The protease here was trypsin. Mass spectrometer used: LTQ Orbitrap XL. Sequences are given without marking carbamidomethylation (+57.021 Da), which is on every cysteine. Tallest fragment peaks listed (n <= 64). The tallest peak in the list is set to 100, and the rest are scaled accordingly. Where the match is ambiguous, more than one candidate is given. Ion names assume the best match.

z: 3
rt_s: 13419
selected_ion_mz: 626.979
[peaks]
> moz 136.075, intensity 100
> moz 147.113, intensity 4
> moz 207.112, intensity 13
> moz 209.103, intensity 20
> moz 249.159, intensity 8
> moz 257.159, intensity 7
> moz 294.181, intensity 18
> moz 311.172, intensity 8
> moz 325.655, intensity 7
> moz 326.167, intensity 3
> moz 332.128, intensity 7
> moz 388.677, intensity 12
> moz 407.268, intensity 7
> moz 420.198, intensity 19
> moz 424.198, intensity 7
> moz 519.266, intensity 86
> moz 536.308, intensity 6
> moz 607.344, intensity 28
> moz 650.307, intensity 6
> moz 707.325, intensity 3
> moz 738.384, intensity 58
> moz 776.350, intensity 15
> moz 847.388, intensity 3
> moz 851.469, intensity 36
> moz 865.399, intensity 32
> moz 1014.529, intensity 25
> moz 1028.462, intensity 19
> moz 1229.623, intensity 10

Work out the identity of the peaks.
  147.113 y1+
  294.181 y2+
  407.268 y3+
  536.308 y4+
  607.344 y5+
  738.384 y6+
  851.469 y7+
  1014.529 y8+
  1229.623 y11+
  209.103 b2+
  420.198 b4+
  519.266 b5+
  650.307 b6+
  325.655 b6++
  707.325 b7+
  865.399 b9+
  1028.462 b10+
  776.350 b8-H2O+
  388.677 b8-H2O++
  847.388 b9-H2O+
  424.198 b9-H2O++
  311.172 int PNV
  332.128 int MAE
  136.075 imm Y

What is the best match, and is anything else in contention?
HAPNVMGSAYLMAELFK, confident, 99%

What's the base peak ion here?
m/z 136.075 is assigned as imm Y, that is, the immonium ion of tyrosine.

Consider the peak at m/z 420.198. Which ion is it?
m/z 420.198 is labelled b4+, which refers to the first 4 residues (HAPN), charge 1+.

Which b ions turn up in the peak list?
b2, b4, b5, b6, b7, b9 and b10.

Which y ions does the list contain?
y1, y2, y3, y4, y5, y6, y7, y8 and y11.